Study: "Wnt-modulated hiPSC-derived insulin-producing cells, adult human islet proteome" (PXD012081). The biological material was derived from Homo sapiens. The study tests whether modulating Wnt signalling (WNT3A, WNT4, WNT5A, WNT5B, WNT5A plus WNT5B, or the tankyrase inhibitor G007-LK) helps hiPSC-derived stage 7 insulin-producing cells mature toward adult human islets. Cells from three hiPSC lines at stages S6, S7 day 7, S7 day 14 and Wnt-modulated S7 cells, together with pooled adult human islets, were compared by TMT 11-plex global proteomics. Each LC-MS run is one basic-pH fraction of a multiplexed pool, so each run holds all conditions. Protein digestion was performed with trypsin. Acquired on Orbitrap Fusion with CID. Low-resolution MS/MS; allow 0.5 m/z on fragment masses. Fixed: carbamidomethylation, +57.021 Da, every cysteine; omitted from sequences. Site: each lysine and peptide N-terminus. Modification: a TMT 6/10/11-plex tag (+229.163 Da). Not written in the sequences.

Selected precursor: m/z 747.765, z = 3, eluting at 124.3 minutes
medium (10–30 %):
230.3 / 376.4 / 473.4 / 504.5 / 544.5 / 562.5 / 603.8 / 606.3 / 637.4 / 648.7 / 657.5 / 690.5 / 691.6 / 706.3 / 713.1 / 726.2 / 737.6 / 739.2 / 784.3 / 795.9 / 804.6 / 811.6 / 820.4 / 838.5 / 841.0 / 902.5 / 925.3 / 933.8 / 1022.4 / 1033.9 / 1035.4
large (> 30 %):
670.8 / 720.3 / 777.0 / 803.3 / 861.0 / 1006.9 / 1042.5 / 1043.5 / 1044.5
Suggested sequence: YEEAMKEVLSVQK [high]
Mods: only the fixed ones | Molecular formula: C92[13C]12H172N19[15N]3O29S | Bonds covered: 8 of 12 | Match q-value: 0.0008 | Source protein: Ankycorbin (RAI14, Q9P0K7) | Taxon: Homo sapiens | Precursor neutral mass: 2240.273 Da | Order not shown by the fragments: Y1-E3, A4-K6
Annotation: b7(2+) = 670.8, b8(2+) = 720.3, y5 = 803.3, b10(2+) = 820.4, y4 = 690.5, b12(2+) = 933.8, y10(2+) = 795.9, y1 = 376.4, y2 = 504.5, b6(2+) = 606.3, y4 isotope = 691.6